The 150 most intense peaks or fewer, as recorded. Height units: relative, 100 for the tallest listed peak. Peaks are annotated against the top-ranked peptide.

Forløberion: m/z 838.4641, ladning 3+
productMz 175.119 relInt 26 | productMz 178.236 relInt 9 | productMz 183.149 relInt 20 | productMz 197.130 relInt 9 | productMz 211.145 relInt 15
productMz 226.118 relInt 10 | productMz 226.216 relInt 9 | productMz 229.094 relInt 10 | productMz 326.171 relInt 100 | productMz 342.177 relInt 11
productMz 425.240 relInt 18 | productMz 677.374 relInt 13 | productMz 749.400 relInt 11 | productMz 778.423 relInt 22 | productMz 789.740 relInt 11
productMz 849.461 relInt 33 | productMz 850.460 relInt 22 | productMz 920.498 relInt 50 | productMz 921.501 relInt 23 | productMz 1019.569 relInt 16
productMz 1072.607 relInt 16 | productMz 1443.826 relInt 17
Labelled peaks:
- y1 +R, 175.12
- y5, 677.37
- y6 +T, 778.42
- y7 +A, 849.46
- y8 +A, 920.50
- y9 +V, 1019.57
- int. LP-CO, 183.15
- int. LP, 211.15
- int. NN, 229.09
- int. PLD, 326.17
- int. INN, 342.18
- int. PLDV, 425.24
- y7 iso1, 850.46
- y8 iso1, 921.50
Sequence: LAGTSSVINNLPLDVVAATFNLQR [0.90]
Elemental formula: C111H185N31O35
Monoisotopic mass: 2512.3649 Da
Mass error: +2.2 ppm
Intensity explained: 81%
Cleavages seen: 6 of 23
Precursor neutral mass: 2512.370 Da
Stretches of unproven order: L1-V15, F20-Q23

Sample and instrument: Digestion of the proteins employed trypsin. The experiment used HCD for fragmentation.